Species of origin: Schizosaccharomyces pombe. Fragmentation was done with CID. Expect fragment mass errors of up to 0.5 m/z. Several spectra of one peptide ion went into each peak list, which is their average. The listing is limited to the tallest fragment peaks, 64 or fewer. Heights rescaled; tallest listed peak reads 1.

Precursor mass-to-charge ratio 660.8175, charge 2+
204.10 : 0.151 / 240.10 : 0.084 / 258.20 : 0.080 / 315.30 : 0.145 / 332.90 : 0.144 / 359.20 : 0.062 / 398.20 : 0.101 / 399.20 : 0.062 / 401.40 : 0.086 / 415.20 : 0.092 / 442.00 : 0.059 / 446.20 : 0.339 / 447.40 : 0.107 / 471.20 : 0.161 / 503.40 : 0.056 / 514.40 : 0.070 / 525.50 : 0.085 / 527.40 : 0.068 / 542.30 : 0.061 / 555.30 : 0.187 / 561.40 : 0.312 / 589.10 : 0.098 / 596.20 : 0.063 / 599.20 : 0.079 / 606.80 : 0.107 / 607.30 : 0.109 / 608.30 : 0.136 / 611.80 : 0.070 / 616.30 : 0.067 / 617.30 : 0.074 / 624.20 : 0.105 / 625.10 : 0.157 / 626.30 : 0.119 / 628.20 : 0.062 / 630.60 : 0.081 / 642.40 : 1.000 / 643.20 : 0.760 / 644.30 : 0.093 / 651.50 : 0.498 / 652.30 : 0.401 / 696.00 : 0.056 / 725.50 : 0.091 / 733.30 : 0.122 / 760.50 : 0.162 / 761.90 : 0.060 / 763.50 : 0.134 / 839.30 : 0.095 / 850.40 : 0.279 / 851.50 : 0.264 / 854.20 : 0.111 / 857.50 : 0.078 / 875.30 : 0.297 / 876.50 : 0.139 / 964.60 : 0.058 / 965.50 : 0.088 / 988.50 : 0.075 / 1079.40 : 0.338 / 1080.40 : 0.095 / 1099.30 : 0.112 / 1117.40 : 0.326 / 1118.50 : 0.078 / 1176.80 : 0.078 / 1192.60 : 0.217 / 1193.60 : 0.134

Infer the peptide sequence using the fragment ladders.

For precursor m/z 660.8175 and charge 2+: neutral mass 1319.620 Da.

y-ion ladder, read starting at the C-terminus, from H2O plus a proton (19.018):
y2 204.10: +185.08 = tentatively A + N, or G + K/Q, order unknown
y3 332.90: +128.80 = E
y4 446.20: +113.30 = L/I
y5 561.40: +115.20 = D
y7 763.50: +202.10 = tentatively A + M, or C + V, or D + S, or T + T, order unknown
y8 850.40: +86.90 = S
y9 965.50: +115.10 = D
y10 1079.40: +113.90 = N
y11 1192.60: +113.20 = L/I
From the end of the y ladder to the whole peptide (MH+): 128.03 = K/Q

Reading the b ions from the N-terminus, with a proton (1.007) as the start:
b? 471.20: +470.19 = a gap that this step does not resolve
b? 760.50: +289.30 = tentatively C + W, order unknown
b? 875.30: +114.80 = D
b? 988.50: +113.20 = L/I
b? 1117.40: +128.90 = E
Delta mass, final b ion to full peptide (MH+ minus water): 185.22 = tentatively A + N, or G + K/Q, order unknown

Reading, N- to C-terminus: (K/Q)LNDS[202.10]DLE[185.08] (unresolved stretches are given as masses). Mass does not tell L from I, so L stands for either.

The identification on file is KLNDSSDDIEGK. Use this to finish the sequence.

SD accounts for the 202.10 gap (calc. 202.059).
GK accounts for the 185.08 gap (calc. 185.116).
The whole peptide comes to 1319.620 Da, against 1319.620 measured.

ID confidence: almost certain
Matched peaks: 651.50 [prec-H2O 2+] | 446.20 [y4] | 1079.40 [y10] | 1117.40 [b10] | 561.40 [y5] | 875.30 [b8] | 850.40 [y8] | 1192.60 [y11] | 760.50 [b7] | 471.20 [b4] | 204.10 [y2] | 332.90 [y3] | 1193.60 [y11 iso1] | 763.50 [y7] | 447.40 [y4 iso1] | 1080.40 [y10 iso1] | 965.50 [y9] | 857.50 [b8-H2O] | 1118.50 [b10 iso1] | 988.50 [b9] | 617.30 [a6] | 628.20 [b6-NH3]